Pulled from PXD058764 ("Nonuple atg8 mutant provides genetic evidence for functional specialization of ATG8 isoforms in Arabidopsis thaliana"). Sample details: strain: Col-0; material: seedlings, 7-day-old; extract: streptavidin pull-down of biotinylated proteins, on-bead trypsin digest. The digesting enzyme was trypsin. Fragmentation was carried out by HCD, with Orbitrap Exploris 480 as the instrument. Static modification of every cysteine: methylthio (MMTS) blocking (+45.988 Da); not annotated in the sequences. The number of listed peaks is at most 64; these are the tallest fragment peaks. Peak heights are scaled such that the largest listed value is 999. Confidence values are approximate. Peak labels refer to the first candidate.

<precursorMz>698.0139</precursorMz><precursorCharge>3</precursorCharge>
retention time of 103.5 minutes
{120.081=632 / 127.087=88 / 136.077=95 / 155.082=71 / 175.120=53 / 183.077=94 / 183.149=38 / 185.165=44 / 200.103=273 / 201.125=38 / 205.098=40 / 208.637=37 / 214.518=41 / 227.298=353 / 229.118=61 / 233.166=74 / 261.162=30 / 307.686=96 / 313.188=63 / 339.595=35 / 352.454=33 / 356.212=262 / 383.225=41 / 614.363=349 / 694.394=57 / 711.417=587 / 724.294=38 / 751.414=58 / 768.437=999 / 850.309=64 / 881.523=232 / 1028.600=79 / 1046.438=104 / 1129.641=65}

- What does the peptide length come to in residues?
  20 residues long.

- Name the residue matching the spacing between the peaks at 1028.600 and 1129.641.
  Observed difference: 101.041. Matching residue: threonine (T). Residue mass: 101.048.

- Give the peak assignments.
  {"175.120": "y1 +R", "614.363": "y6", "307.686": "y6^2", "711.417": "y7 +P", "356.212": "y7^2", "768.437": "y8 +G", "881.523": "y9 +I", "1028.600": "y10 +F", "1129.641": "y11 +T", "751.414": "y15^2", "200.103": "b2 +AQ", "313.188": "b3 +L", "850.309": "b8", "694.394": "y7-17", "183.077": "b2-17", "1046.438": "b10-18", "127.087": "int GP-28", "155.082": "int GP", "233.166": "int FI-28", "261.162": "int FI", "120.081": "imm F"}

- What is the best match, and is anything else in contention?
  AQLCEDSGLTFIGPPASAIR
Reliability: 99%

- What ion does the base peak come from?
  For m/z 768.437, the assignment is y8: the last 8 residues (GPPASAIR), charge 1+.

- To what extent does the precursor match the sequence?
  The deviation from the calculated m/z of 698.0116 is +3.3 ppm.